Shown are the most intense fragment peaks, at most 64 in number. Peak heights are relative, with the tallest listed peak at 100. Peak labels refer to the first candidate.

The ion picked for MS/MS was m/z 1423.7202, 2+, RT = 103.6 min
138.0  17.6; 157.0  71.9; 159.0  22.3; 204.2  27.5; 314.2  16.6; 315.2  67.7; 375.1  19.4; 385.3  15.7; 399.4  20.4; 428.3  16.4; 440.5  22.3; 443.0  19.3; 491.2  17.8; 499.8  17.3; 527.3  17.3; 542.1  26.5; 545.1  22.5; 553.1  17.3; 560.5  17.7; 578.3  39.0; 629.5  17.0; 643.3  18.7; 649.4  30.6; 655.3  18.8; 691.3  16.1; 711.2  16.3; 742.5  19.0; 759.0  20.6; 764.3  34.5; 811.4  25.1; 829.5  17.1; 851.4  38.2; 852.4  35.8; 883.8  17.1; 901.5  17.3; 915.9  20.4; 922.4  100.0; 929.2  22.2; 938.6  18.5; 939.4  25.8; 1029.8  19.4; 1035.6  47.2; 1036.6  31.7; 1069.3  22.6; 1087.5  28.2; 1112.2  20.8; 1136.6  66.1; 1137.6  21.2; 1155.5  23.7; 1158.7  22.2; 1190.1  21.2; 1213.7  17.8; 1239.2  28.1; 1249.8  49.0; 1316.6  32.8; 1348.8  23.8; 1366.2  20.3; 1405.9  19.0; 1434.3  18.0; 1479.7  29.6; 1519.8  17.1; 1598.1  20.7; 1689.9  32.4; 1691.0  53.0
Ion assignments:
922.4,y9
157.0,y1-H2O
1136.6,y11
1249.8,y12
1035.6,y10
578.3,y5
851.4,y8
764.3,y7
1689.9,y16
1036.6,y10 isotope
649.4,y6
1479.7,y14
939.4,b8-H2O
811.4,b7-H2O
1348.8,y13
159.0,W immonium
1137.6,y11 isotope
399.4,b3
742.5,b6
655.3,b5
491.2,y4
527.3,b4
829.5,b7
Peptide matches: {"LVWQQSSQEAPIMVITLASDASSQTR": "almost certain"}
Chemical formula: C122H200N34O42S
Calculated monoisotopic mass: 2845.4280 Da
Mass error: -0.8 ppm
Backbone bonds with an ion: 17 of 25
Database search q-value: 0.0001
Taxon: Mus musculus
Measured neutral mass: 2845.426 Da

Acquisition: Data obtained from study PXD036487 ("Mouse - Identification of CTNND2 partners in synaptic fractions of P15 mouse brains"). This sample is of Mus musculus origin. Sample conditions: strain: Swiss; material: brain synaptic membrane fraction; time: postnatal day 15. Protein digestion was performed with trypsin. Fragmentation: HCD; instrument: Orbitrap Fusion. Fragment tolerance: 0.5 m/z.